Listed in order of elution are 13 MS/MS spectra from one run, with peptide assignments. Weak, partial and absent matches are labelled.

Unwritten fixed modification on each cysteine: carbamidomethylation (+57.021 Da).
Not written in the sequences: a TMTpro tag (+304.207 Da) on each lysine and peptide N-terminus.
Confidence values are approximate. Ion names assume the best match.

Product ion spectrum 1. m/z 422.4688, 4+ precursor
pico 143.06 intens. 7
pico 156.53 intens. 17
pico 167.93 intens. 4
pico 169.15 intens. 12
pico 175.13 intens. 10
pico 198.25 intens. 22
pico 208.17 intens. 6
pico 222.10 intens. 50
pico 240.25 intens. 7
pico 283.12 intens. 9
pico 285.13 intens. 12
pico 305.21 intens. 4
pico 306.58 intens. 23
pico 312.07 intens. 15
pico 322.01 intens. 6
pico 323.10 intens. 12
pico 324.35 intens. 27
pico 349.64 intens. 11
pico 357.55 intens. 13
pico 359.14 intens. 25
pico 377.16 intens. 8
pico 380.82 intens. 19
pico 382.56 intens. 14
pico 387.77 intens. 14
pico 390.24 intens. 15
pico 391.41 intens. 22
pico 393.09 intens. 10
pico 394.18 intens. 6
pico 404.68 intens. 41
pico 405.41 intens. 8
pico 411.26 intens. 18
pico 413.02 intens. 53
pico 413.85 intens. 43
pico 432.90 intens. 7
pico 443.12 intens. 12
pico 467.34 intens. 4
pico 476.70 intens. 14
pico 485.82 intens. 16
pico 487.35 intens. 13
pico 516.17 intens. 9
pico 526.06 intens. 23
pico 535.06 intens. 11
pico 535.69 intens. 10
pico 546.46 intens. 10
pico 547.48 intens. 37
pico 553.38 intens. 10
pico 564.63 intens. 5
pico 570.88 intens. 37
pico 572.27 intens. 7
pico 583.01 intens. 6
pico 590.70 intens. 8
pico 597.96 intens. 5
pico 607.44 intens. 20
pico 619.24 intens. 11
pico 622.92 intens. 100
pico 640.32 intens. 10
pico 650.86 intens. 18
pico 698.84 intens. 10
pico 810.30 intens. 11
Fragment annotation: y1 (175.13); y3^2+ (222.10); y2 (312.07); y8^3+ (324.35); a1 (390.24); y3 (443.12); y8^2+ (485.82); y9^2+ (535.69); b2 (547.48); y10^2+ (570.88); b9^2+ (622.92)
Ranked matches:
#1 LEAVSHTSDMHR (0.55)

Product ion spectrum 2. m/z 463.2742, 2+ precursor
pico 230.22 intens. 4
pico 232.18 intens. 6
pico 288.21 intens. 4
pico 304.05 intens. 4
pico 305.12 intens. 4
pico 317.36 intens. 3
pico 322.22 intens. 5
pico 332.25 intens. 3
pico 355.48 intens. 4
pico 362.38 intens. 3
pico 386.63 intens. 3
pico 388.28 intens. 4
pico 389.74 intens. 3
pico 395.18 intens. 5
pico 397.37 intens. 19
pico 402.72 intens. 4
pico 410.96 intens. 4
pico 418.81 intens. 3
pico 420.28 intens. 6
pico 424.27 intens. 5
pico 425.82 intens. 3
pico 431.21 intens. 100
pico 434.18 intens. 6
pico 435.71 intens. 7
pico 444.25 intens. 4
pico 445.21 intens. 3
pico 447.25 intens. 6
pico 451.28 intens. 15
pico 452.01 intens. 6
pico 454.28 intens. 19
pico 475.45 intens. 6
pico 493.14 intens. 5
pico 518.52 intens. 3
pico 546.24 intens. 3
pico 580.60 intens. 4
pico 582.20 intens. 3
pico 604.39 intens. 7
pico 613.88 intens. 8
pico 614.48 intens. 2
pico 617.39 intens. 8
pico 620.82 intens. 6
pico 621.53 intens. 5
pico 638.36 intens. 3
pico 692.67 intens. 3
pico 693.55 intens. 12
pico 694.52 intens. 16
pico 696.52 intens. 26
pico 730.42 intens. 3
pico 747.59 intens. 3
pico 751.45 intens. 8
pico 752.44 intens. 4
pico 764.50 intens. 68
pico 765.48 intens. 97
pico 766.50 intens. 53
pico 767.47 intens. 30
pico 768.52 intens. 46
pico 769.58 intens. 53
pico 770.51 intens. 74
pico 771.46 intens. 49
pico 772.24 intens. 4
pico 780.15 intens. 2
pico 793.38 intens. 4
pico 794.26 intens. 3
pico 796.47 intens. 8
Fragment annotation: none
Ranked matches: no confident match

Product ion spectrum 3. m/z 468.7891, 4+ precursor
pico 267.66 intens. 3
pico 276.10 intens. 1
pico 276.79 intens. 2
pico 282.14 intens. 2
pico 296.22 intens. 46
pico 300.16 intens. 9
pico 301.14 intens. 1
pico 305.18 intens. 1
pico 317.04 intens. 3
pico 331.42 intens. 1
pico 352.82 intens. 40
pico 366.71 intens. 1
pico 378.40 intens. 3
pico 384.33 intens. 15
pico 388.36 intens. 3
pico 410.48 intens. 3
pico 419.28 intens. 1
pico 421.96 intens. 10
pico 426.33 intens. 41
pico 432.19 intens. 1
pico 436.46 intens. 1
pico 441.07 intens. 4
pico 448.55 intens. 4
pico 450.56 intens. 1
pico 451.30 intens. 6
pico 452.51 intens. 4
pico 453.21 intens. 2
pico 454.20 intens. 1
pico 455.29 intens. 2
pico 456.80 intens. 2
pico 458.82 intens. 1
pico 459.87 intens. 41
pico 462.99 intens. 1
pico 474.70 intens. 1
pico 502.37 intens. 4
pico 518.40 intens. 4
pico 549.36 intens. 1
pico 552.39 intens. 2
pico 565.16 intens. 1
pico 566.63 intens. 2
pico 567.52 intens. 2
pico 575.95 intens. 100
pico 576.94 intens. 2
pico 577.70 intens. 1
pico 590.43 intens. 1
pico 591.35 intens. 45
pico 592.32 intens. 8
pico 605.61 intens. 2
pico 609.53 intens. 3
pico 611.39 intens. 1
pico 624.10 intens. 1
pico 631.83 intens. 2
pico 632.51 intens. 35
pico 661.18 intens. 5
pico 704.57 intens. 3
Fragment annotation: b2^2+ (426.33); y1 (451.30); b4^2+ (518.40); b5^2+ (575.95); y3 (609.53); b6^2+ (632.51); b7^2+ (661.18)
Ranked matches:
#1 NKPSDLGTK (0.95)
Chemical formula: C64[13C]21H145N15[15N]6O24
Calculated monoisotopic mass: 1871.1298 Da
Explained intensity: 40%
Bonds covered: 6 of 8

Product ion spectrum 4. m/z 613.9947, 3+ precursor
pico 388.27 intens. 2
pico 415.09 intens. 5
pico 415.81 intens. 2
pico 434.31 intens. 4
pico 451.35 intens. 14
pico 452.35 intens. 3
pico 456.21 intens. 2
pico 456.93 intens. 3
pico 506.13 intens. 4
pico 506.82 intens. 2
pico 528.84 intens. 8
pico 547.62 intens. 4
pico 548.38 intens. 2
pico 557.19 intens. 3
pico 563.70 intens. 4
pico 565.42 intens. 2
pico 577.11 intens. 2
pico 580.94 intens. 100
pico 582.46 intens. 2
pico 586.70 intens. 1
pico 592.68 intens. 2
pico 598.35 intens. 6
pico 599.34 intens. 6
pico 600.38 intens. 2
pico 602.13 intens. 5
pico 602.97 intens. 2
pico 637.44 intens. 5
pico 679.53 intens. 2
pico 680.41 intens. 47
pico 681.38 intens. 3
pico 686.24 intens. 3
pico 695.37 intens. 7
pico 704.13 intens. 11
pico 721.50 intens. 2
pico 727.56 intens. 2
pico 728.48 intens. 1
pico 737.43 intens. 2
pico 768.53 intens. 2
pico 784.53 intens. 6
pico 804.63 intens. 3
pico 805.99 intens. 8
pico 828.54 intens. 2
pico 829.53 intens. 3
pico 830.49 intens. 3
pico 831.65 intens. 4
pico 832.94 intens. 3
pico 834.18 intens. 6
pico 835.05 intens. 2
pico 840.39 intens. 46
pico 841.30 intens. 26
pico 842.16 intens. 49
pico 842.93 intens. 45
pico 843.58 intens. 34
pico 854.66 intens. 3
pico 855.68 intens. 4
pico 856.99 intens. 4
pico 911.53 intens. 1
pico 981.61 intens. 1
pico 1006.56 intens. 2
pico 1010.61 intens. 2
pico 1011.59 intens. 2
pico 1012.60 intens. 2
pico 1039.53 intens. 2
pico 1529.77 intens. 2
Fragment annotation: y1 (451.35); y1 isotope (452.35); b6^2+ (528.84); b2 (565.42); y6^2+ (580.94); y2 (637.44); b3 (680.41); b3 isotope (681.38); y8^2+ (704.13); b4 (737.43); y3 (784.53)
Ranked matches:
#1 EMDGYRFWK (0.95)
Chemical formula: C73[13C]14H128N16[15N]4O21S
Calculated monoisotopic mass: 1838.9635 Da
Explained intensity: 37%
Bonds covered: 7 of 8

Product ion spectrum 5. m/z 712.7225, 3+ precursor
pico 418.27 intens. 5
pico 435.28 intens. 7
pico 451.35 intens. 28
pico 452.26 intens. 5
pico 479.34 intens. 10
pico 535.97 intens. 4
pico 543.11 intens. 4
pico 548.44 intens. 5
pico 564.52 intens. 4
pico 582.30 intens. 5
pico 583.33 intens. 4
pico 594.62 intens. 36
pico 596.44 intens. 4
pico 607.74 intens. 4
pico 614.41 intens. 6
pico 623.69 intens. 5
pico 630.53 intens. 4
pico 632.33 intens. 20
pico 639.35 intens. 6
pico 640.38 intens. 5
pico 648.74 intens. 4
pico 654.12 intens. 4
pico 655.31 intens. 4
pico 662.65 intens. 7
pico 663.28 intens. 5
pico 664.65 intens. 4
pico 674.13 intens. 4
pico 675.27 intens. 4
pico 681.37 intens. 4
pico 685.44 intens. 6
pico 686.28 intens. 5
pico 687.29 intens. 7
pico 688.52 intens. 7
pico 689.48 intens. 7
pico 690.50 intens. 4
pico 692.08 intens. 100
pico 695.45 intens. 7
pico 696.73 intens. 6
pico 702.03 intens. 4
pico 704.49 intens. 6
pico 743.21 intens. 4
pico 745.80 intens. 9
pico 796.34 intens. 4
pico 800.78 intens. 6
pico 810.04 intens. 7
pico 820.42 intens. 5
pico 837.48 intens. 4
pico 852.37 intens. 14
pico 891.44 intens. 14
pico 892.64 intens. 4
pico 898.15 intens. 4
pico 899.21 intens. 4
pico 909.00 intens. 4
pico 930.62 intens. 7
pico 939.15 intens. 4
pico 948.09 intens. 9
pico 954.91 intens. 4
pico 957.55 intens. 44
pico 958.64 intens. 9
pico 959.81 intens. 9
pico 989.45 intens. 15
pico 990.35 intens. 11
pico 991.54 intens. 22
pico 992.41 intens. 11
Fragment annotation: none
Ranked matches: none found

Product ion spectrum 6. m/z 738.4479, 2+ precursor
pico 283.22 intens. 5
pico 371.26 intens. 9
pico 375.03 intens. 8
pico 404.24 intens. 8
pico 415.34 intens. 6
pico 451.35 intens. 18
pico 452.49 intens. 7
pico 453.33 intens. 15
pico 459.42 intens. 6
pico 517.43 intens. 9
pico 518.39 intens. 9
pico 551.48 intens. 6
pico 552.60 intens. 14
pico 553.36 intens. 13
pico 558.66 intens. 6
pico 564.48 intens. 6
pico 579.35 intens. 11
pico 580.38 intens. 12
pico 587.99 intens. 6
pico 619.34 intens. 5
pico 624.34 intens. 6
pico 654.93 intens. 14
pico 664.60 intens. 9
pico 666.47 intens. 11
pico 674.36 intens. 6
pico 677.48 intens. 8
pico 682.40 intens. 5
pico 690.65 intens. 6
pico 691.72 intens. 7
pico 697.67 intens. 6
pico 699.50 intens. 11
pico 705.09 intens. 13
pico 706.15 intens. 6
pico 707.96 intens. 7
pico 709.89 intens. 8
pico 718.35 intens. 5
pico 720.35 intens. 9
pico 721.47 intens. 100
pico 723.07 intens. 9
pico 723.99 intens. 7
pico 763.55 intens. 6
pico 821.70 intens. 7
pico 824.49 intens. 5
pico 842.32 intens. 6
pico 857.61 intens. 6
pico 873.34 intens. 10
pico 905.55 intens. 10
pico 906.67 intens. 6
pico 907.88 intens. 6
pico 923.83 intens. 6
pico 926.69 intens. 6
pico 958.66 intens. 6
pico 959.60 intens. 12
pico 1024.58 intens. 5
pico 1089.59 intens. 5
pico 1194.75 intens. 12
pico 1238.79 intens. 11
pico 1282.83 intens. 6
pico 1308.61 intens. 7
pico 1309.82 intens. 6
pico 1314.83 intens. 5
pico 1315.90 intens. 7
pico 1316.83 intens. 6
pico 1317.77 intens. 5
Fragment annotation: none
Ranked matches: unknown

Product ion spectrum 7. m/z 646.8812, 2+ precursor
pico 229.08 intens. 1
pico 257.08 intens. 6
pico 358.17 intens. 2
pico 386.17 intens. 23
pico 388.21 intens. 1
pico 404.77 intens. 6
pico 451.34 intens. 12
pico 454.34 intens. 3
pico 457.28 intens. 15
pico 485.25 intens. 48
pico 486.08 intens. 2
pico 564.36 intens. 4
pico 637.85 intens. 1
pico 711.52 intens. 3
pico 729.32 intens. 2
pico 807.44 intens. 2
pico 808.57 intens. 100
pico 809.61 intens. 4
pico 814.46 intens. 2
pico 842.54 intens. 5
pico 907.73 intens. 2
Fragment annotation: none
Ranked matches: no peptide assigned

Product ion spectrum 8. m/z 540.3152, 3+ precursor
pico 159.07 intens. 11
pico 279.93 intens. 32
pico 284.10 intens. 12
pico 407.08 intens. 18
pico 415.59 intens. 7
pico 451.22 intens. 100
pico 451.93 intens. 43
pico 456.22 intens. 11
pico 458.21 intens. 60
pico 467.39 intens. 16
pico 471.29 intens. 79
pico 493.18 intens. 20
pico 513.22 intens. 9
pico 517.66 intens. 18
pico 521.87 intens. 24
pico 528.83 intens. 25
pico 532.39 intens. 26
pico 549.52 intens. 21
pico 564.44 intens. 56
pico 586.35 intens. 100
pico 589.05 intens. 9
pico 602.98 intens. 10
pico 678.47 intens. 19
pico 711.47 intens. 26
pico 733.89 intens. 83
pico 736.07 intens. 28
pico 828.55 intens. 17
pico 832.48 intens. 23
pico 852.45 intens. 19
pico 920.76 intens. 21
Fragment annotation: none
Ranked matches: unidentified

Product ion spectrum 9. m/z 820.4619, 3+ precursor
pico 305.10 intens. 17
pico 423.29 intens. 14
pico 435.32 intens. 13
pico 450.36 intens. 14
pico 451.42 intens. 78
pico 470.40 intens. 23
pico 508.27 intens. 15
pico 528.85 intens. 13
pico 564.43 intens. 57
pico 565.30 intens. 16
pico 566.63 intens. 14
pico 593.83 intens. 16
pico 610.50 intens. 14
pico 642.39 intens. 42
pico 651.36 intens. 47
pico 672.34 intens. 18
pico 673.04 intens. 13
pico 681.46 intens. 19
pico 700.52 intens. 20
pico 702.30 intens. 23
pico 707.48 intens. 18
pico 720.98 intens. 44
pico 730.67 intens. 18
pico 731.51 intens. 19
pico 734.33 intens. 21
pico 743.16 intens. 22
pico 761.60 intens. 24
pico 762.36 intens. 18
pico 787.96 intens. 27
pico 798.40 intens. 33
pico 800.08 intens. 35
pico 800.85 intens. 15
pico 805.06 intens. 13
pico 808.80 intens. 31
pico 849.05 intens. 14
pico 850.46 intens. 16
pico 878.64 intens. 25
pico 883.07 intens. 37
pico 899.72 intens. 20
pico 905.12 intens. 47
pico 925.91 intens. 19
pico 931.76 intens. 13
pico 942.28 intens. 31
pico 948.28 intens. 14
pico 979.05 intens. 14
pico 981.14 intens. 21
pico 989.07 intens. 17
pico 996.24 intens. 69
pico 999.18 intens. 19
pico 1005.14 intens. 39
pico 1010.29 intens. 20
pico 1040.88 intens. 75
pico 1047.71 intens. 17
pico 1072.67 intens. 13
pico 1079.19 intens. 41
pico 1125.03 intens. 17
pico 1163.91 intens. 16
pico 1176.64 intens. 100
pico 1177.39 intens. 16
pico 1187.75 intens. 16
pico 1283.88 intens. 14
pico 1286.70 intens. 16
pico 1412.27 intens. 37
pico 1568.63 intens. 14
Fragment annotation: y1 (451.42); y2 (564.43); y2 isotope (565.30); y8^2+ (593.83); y9^2+ (642.39); y3 (651.36); b11^2+ (731.51); b4 (761.60); b12^2+ (787.96); b14^2+ (905.12); b16-H2O^2+ (996.24); b16^2+ (1005.14); b8 (1176.64); y9 (1283.88)
Ranked matches:
#1 TILESNDVPGMLAYSLK (0.90)
Chemical formula: C98[13C]14H185N21[15N]4O33S
Calculated monoisotopic mass: 2458.3638 Da
Explained intensity: 36%
Bonds covered: 8 of 16

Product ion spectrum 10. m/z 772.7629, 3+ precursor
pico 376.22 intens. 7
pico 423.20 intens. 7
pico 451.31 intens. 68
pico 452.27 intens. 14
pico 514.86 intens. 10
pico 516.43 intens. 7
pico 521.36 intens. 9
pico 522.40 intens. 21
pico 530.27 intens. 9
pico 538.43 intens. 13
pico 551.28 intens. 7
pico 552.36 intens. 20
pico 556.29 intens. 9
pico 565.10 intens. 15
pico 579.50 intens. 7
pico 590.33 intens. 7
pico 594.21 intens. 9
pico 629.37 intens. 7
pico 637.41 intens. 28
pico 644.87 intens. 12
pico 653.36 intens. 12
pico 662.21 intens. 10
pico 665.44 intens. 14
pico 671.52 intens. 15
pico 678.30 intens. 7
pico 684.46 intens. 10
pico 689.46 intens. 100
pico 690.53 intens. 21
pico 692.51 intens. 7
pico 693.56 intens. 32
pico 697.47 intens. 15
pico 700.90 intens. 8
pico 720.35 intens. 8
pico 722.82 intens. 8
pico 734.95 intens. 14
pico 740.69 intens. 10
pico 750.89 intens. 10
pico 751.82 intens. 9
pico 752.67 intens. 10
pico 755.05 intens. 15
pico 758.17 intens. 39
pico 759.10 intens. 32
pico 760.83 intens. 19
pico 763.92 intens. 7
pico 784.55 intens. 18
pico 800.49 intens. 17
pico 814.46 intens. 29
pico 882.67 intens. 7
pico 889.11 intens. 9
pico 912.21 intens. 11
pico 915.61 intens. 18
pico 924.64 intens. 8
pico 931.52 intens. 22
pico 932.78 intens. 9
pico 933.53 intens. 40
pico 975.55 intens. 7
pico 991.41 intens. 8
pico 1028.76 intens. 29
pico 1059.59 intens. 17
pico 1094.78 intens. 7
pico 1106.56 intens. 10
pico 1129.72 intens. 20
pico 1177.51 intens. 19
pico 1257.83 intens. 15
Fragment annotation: none
Ranked matches: no reliable match

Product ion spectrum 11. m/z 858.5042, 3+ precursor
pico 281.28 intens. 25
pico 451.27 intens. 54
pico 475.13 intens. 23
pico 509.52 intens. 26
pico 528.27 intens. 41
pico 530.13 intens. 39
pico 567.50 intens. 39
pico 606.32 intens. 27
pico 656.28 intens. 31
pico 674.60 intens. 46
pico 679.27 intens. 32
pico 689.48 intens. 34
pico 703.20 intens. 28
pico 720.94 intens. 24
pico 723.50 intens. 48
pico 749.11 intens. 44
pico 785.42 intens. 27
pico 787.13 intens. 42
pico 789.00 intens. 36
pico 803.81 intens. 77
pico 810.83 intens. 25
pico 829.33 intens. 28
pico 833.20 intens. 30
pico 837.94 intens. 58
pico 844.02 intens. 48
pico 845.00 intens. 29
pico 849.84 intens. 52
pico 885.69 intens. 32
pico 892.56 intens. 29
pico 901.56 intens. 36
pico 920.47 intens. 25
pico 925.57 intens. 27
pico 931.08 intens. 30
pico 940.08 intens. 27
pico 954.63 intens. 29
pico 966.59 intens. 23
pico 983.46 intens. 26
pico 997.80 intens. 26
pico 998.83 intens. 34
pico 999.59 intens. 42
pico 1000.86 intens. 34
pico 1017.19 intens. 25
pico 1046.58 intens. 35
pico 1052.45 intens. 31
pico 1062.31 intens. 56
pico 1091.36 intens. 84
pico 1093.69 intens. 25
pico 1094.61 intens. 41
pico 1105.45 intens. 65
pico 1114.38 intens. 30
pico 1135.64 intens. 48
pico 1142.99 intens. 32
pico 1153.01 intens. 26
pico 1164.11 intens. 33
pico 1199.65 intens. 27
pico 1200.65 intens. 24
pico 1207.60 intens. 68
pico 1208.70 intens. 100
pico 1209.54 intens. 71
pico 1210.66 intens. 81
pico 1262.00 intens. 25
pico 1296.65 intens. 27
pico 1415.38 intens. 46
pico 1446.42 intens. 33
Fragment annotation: none
Ranked matches: unassigned

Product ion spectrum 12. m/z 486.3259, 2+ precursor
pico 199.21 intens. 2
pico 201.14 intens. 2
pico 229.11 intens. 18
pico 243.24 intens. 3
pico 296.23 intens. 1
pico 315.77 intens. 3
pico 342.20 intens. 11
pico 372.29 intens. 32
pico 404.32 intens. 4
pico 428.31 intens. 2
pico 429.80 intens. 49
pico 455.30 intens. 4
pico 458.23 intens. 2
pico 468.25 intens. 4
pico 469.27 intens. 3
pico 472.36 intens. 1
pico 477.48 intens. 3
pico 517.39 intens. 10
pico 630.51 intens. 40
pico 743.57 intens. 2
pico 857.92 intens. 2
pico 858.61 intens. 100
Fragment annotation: none
Ranked matches: unknown

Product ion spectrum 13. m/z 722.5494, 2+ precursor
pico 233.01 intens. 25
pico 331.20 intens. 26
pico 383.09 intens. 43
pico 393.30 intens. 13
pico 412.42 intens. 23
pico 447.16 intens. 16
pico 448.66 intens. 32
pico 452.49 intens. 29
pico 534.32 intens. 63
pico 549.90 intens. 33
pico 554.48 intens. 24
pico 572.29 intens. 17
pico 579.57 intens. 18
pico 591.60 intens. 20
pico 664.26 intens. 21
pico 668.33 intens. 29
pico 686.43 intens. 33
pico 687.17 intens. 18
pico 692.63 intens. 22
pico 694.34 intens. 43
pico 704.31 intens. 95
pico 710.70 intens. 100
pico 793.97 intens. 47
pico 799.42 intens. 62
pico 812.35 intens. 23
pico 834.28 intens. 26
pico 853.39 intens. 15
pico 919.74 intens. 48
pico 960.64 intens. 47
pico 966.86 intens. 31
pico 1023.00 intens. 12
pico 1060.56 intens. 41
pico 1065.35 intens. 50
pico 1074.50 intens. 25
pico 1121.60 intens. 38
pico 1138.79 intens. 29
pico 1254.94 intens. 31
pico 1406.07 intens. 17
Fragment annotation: none
Ranked matches: no confident match

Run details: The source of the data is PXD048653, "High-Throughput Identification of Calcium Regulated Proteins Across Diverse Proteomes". The biological material was derived from Homo sapiens. Proteome integral solubility alteration (PISA) thermal stability assays were used to find proteins whose thermostability changes with calcium, across human cell lysate, yeast lysate and mouse mitochondria. In these runs, HEK293T lysates treated with EGTA, calcium, magnesium or calcium plus magnesium were heated over a 42-62 °C gradient, and the soluble fractions were TMTpro-multiplexed and fractionated. Sample conditions: strain: HEK293T; material: cell lysate, soluble fraction after heating; treatment: thermal gradient 42-62 °C (PISA); fraction: 2. The peptides come from proteins digested with trypsin. The measurements used Orbitrap Eclipse as the mass spectrometer and CID for fragmentation. MS2 resolution: low (0.5 m/z tolerance).